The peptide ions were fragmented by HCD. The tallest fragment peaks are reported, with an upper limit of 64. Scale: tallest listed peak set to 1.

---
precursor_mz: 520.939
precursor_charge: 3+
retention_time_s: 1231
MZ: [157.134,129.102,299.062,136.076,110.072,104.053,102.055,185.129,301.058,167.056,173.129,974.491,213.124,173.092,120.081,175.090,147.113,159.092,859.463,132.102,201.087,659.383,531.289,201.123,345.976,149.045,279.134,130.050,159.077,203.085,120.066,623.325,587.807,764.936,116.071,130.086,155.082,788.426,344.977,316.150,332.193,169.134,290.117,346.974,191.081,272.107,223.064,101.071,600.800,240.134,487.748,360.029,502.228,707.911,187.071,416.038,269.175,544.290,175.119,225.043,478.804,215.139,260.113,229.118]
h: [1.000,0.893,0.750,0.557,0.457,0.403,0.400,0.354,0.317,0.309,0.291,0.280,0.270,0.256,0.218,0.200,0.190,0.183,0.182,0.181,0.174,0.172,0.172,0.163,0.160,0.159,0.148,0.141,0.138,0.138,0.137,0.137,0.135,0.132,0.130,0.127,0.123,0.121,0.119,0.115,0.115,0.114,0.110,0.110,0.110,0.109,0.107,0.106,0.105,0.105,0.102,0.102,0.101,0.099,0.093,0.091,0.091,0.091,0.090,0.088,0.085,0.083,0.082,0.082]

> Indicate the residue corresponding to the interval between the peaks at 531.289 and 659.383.
gap=128.094; residue=lysine (K); residue mass=128.095

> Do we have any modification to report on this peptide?
No modifications to list.

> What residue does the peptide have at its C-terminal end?
Lysine [K].

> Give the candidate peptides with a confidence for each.
ALMASLDAEKAQGQK
Probability: 0.99

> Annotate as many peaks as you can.
101.071 -> imm Q, 102.055 -> imm E, 104.053 -> imm M, 129.102 -> y1-18, 130.086 -> y1-17, 147.113 -> y1, 157.134 -> a2, 185.129 -> b2, 272.107 -> int. MAS-18, 290.117 -> int. MAS, 316.150 -> int. SLD, 332.193 -> y3, 487.748 -> y9^2, 531.289 -> y5, 544.290 -> y10^2, 587.807 -> y11^2, 623.325 -> y12^2, 659.383 -> y6, 788.426 -> y7, 859.463 -> y8, 974.491 -> y9

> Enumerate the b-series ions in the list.
b2.

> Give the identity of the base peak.
Peak at m/z 157.134, assigned a2: the first 2 residues (AL), charge 1+, minus CO.